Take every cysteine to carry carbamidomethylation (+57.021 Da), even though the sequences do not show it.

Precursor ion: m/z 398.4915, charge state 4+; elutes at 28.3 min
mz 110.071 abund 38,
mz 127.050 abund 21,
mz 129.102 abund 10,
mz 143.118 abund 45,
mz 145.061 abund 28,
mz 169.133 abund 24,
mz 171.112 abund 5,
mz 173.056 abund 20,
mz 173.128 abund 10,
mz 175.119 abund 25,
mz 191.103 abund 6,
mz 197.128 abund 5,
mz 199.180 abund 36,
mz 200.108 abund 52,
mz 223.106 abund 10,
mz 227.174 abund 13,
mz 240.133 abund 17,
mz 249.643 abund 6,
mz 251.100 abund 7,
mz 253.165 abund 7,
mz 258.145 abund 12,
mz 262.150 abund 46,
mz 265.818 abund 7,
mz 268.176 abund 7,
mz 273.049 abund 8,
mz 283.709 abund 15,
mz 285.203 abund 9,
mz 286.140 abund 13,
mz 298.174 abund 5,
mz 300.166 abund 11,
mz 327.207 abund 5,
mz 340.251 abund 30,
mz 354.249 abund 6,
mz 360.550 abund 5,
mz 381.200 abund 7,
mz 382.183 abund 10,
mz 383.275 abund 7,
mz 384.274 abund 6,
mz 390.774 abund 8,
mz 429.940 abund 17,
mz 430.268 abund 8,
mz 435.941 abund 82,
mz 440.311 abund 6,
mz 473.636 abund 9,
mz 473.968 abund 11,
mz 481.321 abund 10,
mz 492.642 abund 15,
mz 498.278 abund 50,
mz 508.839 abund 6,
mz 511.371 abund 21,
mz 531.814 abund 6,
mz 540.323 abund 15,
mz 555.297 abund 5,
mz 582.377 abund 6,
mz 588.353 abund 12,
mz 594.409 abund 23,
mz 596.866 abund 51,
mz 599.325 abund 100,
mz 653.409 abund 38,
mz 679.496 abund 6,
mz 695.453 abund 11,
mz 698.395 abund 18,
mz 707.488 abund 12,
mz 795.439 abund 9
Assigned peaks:
ion	m/z
y1 +R	175.119
y2 +S	262.150
y3²⁺ +H	200.108
y4 +V	498.278
y4²⁺	249.643
y5 +T	599.325
y5²⁺	300.166
y6 +V	698.395
y7 +P	795.439
y7³⁺	265.818
y9²⁺ +RK	540.323
y9³⁺	360.550
y11²⁺ +II	653.409
y11³⁺	435.941
y11⁴⁺	327.207
y12³⁺ +L	473.636
y13³⁺ +G	492.642
b2 +DG	173.056
b3 +L	286.140
y3-H2O	381.200
y3-NH3	382.183
y3-H2O²⁺	191.103
y9-NH3²⁺	531.814
a2	145.061
a3	258.145
internal-GL-CO	143.118
internal-PV-CO	169.133
internal-GL	171.112
internal-PV	197.128
internal-LI-CO	199.180
internal-LI	227.174
internal-RK	285.203
internal-PVT	298.174
internal-IIR	383.275
internal-RKPV	481.321
internal-IIRK	511.371
H immonium	110.071
y12³⁺ iso1	473.968
Ranked matches: {"DGLIIRKPVTVHSR": "99%"}
Elemental formula: C70H123N23O19
Calculated mass: 1589.9366 Da
Precursor error: +0.2 ppm
Share of listed intensity explained: 72%
Residues the ladder does not order: R6-K7

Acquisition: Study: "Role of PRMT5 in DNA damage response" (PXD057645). The origin of the sample is Homo sapiens. Enzymatic digestion was performed using trypsin. MS2 spectra: HCD, acquired on Orbitrap Exploris 240.